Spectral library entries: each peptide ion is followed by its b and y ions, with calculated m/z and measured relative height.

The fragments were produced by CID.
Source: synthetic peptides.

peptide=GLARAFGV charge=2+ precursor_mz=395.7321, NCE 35
• [118.086] 5.0 (y1)
• [171.113] 25.0 (b2)
• [175.108] 40.0 (y2)
• [242.150] 5.0 (b3)
• [308.682] 2.0 (b6²⁺)
• [310.679] 4.0 (y6²⁺)
• [322.176] 16.0 (y3)
• [337.193] 5.0 (b7²⁺)
• [367.221] 6.0 (y7²⁺)
• [469.288] 21.0 (b5)
• [549.314] 14.0 (y5)
• [616.357] 81.0 (b6)
• [620.352] 100.0 (y6)
• [673.378] 32.0 (b7)

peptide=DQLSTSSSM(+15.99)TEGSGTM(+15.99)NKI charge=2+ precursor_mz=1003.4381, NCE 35
• [357.177] 13.0 (b3)
• [374.240] 6.0 (y3)
• [444.209] 11.0 (b4)
• [521.275] 12.0 (y4)
• [545.257] 3.0 (b5)
• [622.323] 8.0 (y5)
• [632.289] 6.0 (b6)
• [644.281] 1.0 (y12²⁺)
• [679.344] 38.0 (y6)
• [719.321] 5.0 (b7)
• [731.313] 4.0 (y14²⁺)
• [766.376] 21.0 (y7)
• [781.837] 5.0 (y15²⁺)
• [806.353] 9.0 (b8)
• [823.398] 100.0 (y8)
• [825.353] 32.0 (y16²⁺)
• [881.895] 51.0 (y17²⁺)
• [937.891] 10.0 (b18²⁺)
• [945.925] 10.0 (y18²⁺)
• [952.440] 29.0 (y9)
• [953.388] 30.0 (b9)
• [1053.488] 37.0 (y10)
• [1054.436] 18.0 (b10)
• [1183.478] 33.0 (b11)
• [1200.524] 17.0 (y11)
• [1240.500] 9.0 (b12)
• [1287.556] 38.0 (y12)
• [1327.532] 17.0 (b13)
• [1374.588] 38.0 (y13)
• [1384.553] 5.0 (b14)
• [1461.620] 39.0 (y14)
• [1485.601] 8.0 (b15)
• [1562.667] 27.0 (y15)
• [1632.636] 8.0 (b16)
• [1649.699] 26.0 (y16)
• [1746.679] 7.0 (b17)
• [1762.783] 2.0 (y17)

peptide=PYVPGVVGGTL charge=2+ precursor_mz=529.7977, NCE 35
• [233.150] 3.0 (y2)
• [261.123] 11.0 (b2)
• [290.171] 3.0 (y3)
• [347.193] 7.0 (y4)
• [360.192] 41.0 (b3)
• [446.261] 78.0 (y5)
• [457.245] 3.0 (b4)
• [514.266] 4.0 (b5)
• [613.334] 100.0 (b6)
• [699.404] 67.0 (y8)
• [712.403] 22.0 (b7)
• [769.424] 3.0 (b8)
• [826.446] 1.0 (b9)
• [927.493] 6.0 (b10)

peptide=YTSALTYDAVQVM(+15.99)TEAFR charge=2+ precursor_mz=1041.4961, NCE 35
• [393.224] 9.8 (y3)
• [423.187] 2.4 (b4)
• [522.267] 4.9 (y4)
• [536.271] 4.9 (b5)
• [548.776] 3.7 (y9²⁺)
• [584.295] 3.7 (y10²⁺)
• [623.315] 17.1 (y5)
• [637.319] 3.7 (b6)
• [641.808] 1.2 (y11²⁺)
• [723.340] 1.2 (y12²⁺)
• [770.350] 36.6 (y6)
• [773.864] 4.9 (y13²⁺)
• [800.383] 11.0 (b7)
• [830.406] 3.7 (y14²⁺)
• [865.925] 3.7 (y15²⁺)
• [869.419] 48.8 (y7)
• [909.441] 4.9 (y16²⁺)
• [915.409] 19.5 (b8)
• [959.964] 6.1 (y17²⁺)
• [986.447] 20.7 (b9)
• [997.477] 100.0 (y8)
• [1085.515] 21.9 (b10)
• [1096.546] 18.3 (y9)
• [1167.583] 28.1 (y10)
• [1213.573] 13.4 (b11)
• [1282.610] 50.0 (y11)
• [1312.642] 18.3 (b12)
• [1445.673] 37.8 (y12)
• [1459.677] 6.1 (b13)
• [1546.721] 21.9 (y13)
• [1560.725] 3.7 (b14)
• [1659.805] 8.5 (y14)
• [1689.768] 14.6 (b15)
• [1760.805] 7.3 (b16)
• [1907.873] 9.8 (b17)

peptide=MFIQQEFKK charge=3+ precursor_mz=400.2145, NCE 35
• [279.116] 7.0 (b2)
• [392.200] 2.0 (b3)
• [422.276] 1.0 (y3)
• [460.764] 63.0 (y7²⁺)
• [534.298] 100.0 (y8²⁺)
• [679.377] 1.0 (y5)

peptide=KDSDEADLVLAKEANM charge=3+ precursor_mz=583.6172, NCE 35
• [264.101] 9.0 (y2)
• [388.702] 13.0 (y7²⁺)
• [437.693] 5.0 (b8²⁺)
• [438.236] 5.0 (y8²⁺)
• [464.181] 4.0 (y4)
• [487.227] 22.0 (b9²⁺)
• [494.778] 1.0 (y9²⁺)
• [543.769] 21.0 (b10²⁺)
• [575.231] 5.0 (b5)
• [592.276] 13.0 (y5)
• [643.335] 3.0 (b12²⁺)
• [646.268] 5.0 (b6)
• [663.313] 31.0 (y6)
• [707.857] 3.0 (b13²⁺)
• [709.845] 1.0 (y13²⁺)
• [743.375] 82.0 (b14²⁺)
• [753.361] 2.0 (y14²⁺)
• [761.295] 5.0 (b7)
• [776.397] 25.0 (y7)
• [800.397] 100.0 (b15²⁺)
• [810.875] 1.0 (y15²⁺)
• [874.379] 16.0 (b8)
• [875.466] 7.0 (y8)
• [973.447] 17.0 (b9)
• [1157.568] 1.0 (b11)

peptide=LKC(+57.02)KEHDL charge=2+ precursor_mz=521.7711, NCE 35
• [242.186] 16.0 (b2)
• [247.129] 4.0 (y2)
• [384.188] 12.0 (y3)
• [398.710] 17.0 (b6²⁺)
• [401.182] 3.0 (y6²⁺)
• [402.217] 11.0 (b3)
• [456.224] 100.0 (b7²⁺)
• [465.229] 95.0 (y7²⁺)
• [513.230] 70.0 (y4)
• [530.312] 2.0 (b4)
• [641.325] 21.0 (y5)
• [659.354] 4.0 (b5)
• [796.413] 11.0 (b6)
• [801.356] 70.0 (y6)
• [929.451] 1.0 (y7)

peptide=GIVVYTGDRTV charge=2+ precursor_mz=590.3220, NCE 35
• [219.134] 6.0 (y2)
• [270.181] 17.0 (b3)
• [369.250] 14.0 (b4)
• [375.235] 2.0 (y3)
• [406.201] 1.0 (y7²⁺)
• [455.735] 9.0 (y8²⁺)
• [481.259] 13.0 (b9²⁺)
• [490.262] 7.0 (y4)
• [505.269] 19.0 (y9²⁺)
• [531.783] 100.0 (b10²⁺)
• [532.313] 80.0 (b5)
• [547.283] 35.0 (y5)
• [561.811] 17.0 (y10²⁺)
• [633.361] 20.0 (b6)
• [648.331] 27.0 (y6)
• [690.382] 3.0 (b7)
• [805.409] 4.0 (b8)
• [811.394] 37.0 (y7)
• [910.463] 21.0 (y8)
• [961.510] 18.0 (b9)
• [1009.531] 4.0 (y9)
• [1062.558] 9.0 (b10)

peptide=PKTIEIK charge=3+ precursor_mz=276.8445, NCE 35
• [147.113] 31.1 (y1)
• [195.123] 4.4 (y3²⁺)
• [220.647] 13.3 (b4²⁺)
• [226.155] 20.0 (b2)
• [251.665] 15.6 (y4²⁺)
• [260.197] 100.0 (y2)
• [285.168] 6.7 (b5²⁺)
• [302.189] 4.4 (y5²⁺)
• [327.203] 35.5 (b3)
• [341.710] 31.1 (b6²⁺)
• [366.237] 64.5 (y6²⁺)
• [389.239] 44.4 (y3)
• [440.287] 4.4 (b4)
• [502.324] 2.2 (y4)

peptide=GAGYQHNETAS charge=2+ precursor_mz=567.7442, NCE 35
• [177.087] 3.0 (y2)
• [278.135] 2.0 (y3)
• [429.180] 2.0 (b8²⁺)
• [475.204] 7.0 (y8²⁺)
• [477.209] 3.0 (b5)
• [479.704] 12.0 (b9²⁺)
• [503.715] 7.0 (y9²⁺)
• [515.223] 100.0 (b10²⁺)
• [521.220] 2.0 (y5)
• [614.268] 2.0 (b6)
• [658.279] 2.0 (y6)
• [728.311] 2.0 (b7)
• [786.338] 4.0 (y7)
• [857.354] 13.0 (b8)
• [949.401] 1.0 (y8)
• [958.401] 12.0 (b9)
• [1029.438] 3.0 (b10)